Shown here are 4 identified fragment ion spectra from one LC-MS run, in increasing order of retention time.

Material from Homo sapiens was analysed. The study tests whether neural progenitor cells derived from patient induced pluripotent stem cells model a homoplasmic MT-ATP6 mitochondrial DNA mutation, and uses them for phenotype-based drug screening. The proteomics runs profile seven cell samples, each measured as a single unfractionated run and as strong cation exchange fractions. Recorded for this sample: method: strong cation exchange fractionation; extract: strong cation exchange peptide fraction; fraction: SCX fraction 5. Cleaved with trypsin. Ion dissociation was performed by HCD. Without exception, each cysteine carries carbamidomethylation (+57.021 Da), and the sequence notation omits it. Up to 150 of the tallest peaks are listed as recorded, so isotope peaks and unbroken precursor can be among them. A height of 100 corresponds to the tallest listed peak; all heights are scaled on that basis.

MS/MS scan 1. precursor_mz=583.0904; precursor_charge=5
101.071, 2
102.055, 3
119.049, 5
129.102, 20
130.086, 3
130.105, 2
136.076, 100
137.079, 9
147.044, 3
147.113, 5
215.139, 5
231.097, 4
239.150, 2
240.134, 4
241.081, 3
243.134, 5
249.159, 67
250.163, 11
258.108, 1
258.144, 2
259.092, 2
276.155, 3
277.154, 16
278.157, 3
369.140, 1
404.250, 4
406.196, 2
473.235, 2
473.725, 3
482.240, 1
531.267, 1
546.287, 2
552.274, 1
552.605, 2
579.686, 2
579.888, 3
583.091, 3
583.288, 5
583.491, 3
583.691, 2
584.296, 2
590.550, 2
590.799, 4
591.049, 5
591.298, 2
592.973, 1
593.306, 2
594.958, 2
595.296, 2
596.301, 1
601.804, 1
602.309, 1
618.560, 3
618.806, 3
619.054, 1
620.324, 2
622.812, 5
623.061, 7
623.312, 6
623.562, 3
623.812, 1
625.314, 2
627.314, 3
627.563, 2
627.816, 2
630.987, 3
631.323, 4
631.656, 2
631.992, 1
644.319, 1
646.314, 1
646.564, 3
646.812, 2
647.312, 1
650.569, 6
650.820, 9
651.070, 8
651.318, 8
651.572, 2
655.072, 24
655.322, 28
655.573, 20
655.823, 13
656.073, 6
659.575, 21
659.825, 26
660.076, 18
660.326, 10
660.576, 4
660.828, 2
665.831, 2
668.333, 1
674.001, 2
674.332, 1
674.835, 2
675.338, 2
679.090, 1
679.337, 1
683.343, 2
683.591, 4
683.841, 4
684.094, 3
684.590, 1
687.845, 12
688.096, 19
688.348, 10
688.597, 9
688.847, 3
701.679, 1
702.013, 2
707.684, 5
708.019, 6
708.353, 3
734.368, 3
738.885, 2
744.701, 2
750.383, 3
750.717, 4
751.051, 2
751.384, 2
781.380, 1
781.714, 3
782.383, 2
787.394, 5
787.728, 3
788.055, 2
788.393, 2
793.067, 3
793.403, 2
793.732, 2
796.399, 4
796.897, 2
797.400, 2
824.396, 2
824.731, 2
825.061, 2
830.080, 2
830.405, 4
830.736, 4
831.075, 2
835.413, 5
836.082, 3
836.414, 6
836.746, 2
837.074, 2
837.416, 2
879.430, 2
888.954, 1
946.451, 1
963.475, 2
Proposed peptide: YLEEQKTENGKDKEQKQTNTDKEK
Certainty: high
Theoretical neutral mass: 2910.4207 Da; Source protein: Thyroid hormone receptor-associated protein 3 (THRAP3, Q9Y2W1); Order taken from the database: Y1-L2, G10-K11, E14-Q15, T20-D21
Peak identities: y1 (147.113), y2 (276.155), y3 (404.250), y5 (620.324), y6 (734.368), y7 (835.413), y8 (963.475), y8 2+ (482.240), y9 2+ (546.287), y11 2+ (674.835), y12 2+ (738.885), y13 2+ (796.399), y13 3+ (531.267), y15 2+ (888.954), y15 3+ (592.973), y16 3+ (630.987), y17 3+ (674.001), y18 3+ (707.684), y19 3+ (750.383), y20 3+ (793.067), y21 3+ (836.082), b2 (277.154), b3 (406.196), b13 2+ (782.383), y1-H2O (129.102), y1-NH3 (130.086), y2-H2O (258.144), y5-H2O (602.309), y8-NH3 (946.451), y8-H2O 2+ (473.235), y8-NH3 2+ (473.725), y10-NH3 2+ (601.804), y11-H2O 2+ (665.831), y13-H2O 2+ (787.394), a2 (249.159), prec-NH3 5+ (579.686), prec 5+ (583.091), LE-CO internal (215.139), TE internal (231.097), EE-H2O internal (241.081), LE internal (243.134), EQ internal (258.108), EE internal (259.092), imm. Q (101.071), imm. E (102.055), imm. Y (136.076), y1-H2O 13C (130.105), imm. Y 13C (137.079), a2 13C (250.163), b2 13C (278.157), prec-NH3 5+ 13C (579.888), prec 5+ 13C (583.288), prec 5+ 13C2 (583.491), prec 5+ 13C3 (583.691), y15 3+ 13C (593.306), y16 3+ 13C (631.323), y16 3+ 13C2 (631.656), y16 3+ 13C3 (631.992), y17 3+ 13C (674.332), y11 2+ 13C (675.338), y18 3+ 13C (708.019), y18 3+ 13C2 (708.353), y19 3+ 13C (750.717), y19 3+ 13C2 (751.051), y19 3+ 13C3 (751.384), y20 3+ 13C (793.403), y20 3+ 13C2 (793.732), y13 2+ 13C (796.897), y13 2+ 13C2 (797.400), y21 3+ 13C (836.414), y21 3+ 13C2 (836.746), y21 3+ 13C3 (837.074)

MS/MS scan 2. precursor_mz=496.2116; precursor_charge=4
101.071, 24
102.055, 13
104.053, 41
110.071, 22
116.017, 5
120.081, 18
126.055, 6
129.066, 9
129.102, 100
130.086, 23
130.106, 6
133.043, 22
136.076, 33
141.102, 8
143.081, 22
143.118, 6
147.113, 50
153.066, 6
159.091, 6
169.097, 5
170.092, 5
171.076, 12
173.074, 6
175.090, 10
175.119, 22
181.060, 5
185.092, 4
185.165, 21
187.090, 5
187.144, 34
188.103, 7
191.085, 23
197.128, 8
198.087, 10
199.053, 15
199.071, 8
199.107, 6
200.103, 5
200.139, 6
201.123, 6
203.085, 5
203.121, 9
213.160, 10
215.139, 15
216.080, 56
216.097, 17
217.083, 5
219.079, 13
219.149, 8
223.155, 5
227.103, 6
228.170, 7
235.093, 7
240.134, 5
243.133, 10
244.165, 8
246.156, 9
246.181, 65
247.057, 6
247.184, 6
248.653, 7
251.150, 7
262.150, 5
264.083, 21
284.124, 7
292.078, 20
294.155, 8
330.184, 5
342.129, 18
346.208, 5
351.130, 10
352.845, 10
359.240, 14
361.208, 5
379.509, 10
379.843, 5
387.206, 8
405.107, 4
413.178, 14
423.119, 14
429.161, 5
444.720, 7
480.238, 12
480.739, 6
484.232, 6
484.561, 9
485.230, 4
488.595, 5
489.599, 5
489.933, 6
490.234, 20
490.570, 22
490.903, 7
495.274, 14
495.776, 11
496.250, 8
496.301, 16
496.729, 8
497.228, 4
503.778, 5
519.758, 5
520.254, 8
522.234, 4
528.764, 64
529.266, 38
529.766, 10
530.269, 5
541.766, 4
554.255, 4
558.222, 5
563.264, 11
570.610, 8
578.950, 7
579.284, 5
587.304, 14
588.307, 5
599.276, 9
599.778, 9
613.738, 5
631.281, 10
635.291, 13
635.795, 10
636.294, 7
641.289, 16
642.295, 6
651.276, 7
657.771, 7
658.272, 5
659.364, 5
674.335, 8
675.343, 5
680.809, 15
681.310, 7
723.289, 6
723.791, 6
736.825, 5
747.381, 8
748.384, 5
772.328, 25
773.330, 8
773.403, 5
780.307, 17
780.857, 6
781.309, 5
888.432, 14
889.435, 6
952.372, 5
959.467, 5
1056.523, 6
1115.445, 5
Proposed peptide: CMMAQYN(deam)RHDSPEDVK
Certainty: high
Theoretical neutral mass: 1980.8128 Da; Source protein: Stress-induced-phosphoprotein 1 (STIP1, P31948); Order taken from the database: C1-M2, A4-Q5, R8-D10, P12-E13
Peak identities: y1 (147.113), y2 (246.181), y3 (361.208), y5 (587.304), y5 2+ (294.155), y6 (674.335), y9 2+ (541.766), y10 2+ (599.276), y11 2+ (680.809), b2 (292.078), b3 (423.119), y1-H2O (129.102), y1-NH3 (130.086), y2-H2O (228.170), y7-NH3 (772.328), b3-H2O (405.107), a1 (133.043), a2 (264.083), PED internal (342.129), DSPE internal (429.161), imm. Q (101.071), imm. E (102.055), imm. M (104.053), imm. H (110.071), imm. Y (136.076), y1-H2O 13C (130.106), y2 13C (247.184), y5 13C (588.307), y10 2+ 13C (599.778), y6 13C (675.343), y11 2+ 13C (681.310), y7-NH3 13C (773.330)

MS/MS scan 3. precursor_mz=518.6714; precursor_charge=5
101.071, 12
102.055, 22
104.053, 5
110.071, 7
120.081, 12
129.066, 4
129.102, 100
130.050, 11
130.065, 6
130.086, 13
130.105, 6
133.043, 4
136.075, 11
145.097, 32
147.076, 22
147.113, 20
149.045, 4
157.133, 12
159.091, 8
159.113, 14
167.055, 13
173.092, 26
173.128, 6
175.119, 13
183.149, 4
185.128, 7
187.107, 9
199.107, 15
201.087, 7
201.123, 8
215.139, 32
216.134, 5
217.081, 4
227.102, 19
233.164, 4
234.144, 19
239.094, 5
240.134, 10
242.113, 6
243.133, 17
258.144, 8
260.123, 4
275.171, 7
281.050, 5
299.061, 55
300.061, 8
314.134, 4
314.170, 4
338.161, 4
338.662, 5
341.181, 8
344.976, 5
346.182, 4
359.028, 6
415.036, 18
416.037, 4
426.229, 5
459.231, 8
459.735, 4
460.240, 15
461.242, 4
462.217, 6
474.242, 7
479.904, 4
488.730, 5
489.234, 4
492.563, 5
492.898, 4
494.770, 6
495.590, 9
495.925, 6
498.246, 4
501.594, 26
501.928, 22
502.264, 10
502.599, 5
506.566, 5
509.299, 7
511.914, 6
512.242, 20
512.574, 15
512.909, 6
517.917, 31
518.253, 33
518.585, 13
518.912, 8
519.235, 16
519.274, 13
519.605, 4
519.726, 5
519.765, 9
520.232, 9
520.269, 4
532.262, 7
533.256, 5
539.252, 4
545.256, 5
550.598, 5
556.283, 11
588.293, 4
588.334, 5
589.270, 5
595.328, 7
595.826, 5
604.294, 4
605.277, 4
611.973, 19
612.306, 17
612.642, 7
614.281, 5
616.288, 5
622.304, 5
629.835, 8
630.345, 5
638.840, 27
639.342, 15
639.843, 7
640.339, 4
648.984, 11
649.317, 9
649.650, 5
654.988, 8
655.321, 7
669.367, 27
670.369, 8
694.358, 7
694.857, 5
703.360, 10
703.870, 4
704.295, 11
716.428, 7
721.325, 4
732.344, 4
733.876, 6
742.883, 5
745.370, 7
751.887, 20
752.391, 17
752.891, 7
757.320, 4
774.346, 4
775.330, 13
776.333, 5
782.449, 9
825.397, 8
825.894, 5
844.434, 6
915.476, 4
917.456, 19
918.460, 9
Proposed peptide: TASVLSKDDVAPESGDTTVKKPESK
Certainty: high
Theoretical neutral mass: 2588.3181 Da; Source protein: Ribosomal L1 domain-containing protein 1 (RSL1D1, O76021); Order taken from the database: T1-A2, V4-D9, V10-A11, G15-D16, T17-V19, P22-E23
Peak identities: y1 (147.113), y2 (234.144), y4 (460.240), y5 (588.334), y6 (716.428), y9 2+ (509.299), y11 2+ (595.328), y12 2+ (638.840), y12 3+ (426.229), y13 2+ (703.360), y14 2+ (751.887), y14 3+ (501.594), b2 (173.092), b3 (260.123), b9 (917.456), b9 2+ (459.231), y1-H2O (129.102), y1-NH3 (130.086), y2-H2O (216.134), y12-H2O 2+ (629.835), y13-H2O 2+ (694.358), y14-H2O 2+ (742.883), b3-H2O (242.113), b4-H2O (341.181), a2 (145.097), ASV-H2O internal (240.134), ASV internal (258.144), PES internal (314.134), imm. E (102.055), b9 2+ 13C (459.735), y4 13C (461.242), y14 3+ 13C (501.928), y14 3+ 13C2 (502.264), y14 3+ 13C3 (502.599), y11 2+ 13C (595.826), y12 2+ 13C (639.342), y12 2+ 13C2 (639.843), y12 2+ 13C3 (640.339), y13-H2O 2+ 13C (694.857), y14 2+ 13C (752.391), y14 2+ 13C2 (752.891), b9 13C (918.460)

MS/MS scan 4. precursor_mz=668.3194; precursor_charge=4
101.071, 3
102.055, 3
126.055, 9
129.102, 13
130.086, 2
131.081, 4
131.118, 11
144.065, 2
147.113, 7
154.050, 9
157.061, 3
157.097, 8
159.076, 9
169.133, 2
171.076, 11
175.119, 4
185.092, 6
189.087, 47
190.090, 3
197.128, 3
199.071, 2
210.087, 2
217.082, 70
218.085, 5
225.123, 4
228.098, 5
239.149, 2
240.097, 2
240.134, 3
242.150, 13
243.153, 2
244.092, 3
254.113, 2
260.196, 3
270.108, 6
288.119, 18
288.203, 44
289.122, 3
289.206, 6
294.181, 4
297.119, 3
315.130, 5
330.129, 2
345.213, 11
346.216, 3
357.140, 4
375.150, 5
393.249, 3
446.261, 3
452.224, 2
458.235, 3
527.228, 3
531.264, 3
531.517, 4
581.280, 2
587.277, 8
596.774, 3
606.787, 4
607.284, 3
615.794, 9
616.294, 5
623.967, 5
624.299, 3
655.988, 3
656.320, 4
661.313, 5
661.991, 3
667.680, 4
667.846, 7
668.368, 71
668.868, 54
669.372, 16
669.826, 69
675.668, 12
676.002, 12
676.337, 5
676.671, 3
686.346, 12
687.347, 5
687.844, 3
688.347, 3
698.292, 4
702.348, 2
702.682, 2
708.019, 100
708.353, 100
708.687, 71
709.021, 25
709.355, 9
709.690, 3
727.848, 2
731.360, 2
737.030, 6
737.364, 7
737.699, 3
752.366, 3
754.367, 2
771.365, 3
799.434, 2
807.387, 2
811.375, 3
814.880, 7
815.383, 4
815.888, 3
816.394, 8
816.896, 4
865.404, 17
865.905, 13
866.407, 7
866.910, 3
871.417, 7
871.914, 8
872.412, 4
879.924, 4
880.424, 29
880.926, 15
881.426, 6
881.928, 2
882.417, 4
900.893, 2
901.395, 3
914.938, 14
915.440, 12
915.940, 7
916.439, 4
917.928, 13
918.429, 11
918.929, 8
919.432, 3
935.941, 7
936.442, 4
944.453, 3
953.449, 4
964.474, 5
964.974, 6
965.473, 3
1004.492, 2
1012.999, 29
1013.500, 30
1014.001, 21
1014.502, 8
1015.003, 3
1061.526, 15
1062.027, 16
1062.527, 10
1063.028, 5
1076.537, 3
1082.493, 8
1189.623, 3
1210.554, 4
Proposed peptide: SEASSSPPVVTSSSHSRAPCQAGDLR
Certainty: high
Theoretical neutral mass: 2669.2464 Da; Source protein: Transcription factor SOX-2 (SOX2, P48431); Order taken from the database: S1-E2, S14-D24
Peak identities: y1 (175.119), y2 (288.203), y13 2+ (727.848), y14 2+ (771.365), y15 2+ (814.880), y16 2+ (865.404), y17 2+ (914.938), y18 2+ (964.474), y19 2+ (1012.999), y19 3+ (675.668), y20 2+ (1061.526), y20 3+ (708.019), y21 3+ (737.030), b2 (217.082), b3 (288.119), b4 (375.150), y19-NH3 2+ (1004.492), b2-H2O (199.071), b3-H2O (270.108), b4-H2O (357.140), b19-NH3 2+ (917.928), a2 (189.087), AS-CO internal (131.081), SP-CO internal (157.097), AS internal (159.076), PV-CO internal (169.133), SP internal (185.092), PV internal (197.128), AGD internal (244.092), PPV internal (294.181), PPVV internal (393.249), imm. Q (101.071), imm. E (102.055), a2 13C (190.090), b2 13C (218.085), b3 13C (289.122), y2 13C (289.206), y19 3+ 13C (676.002), y19 3+ 13C2 (676.337), y19 3+ 13C3 (676.671), y20 3+ 13C (708.353), y20 3+ 13C2 (708.687), y20 3+ 13C3 (709.021), y21 3+ 13C (737.364), y21 3+ 13C2 (737.699), y15 2+ 13C (815.383), y15 2+ 13C2 (815.888), y16 2+ 13C (865.905), y16 2+ 13C2 (866.407), y16 2+ 13C3 (866.910), y17 2+ 13C (915.440), y17 2+ 13C2 (915.940), y17 2+ 13C3 (916.439), b19-NH3 2+ 13C (918.429), b19-NH3 2+ 13C2 (918.929), b19-NH3 2+ 13C3 (919.432), y18 2+ 13C (964.974), y18 2+ 13C2 (965.473), y19 2+ 13C (1013.500), y19 2+ 13C2 (1014.001), y19 2+ 13C3 (1014.502), y20 2+ 13C (1062.027), y20 2+ 13C2 (1062.527), y20 2+ 13C3 (1063.028)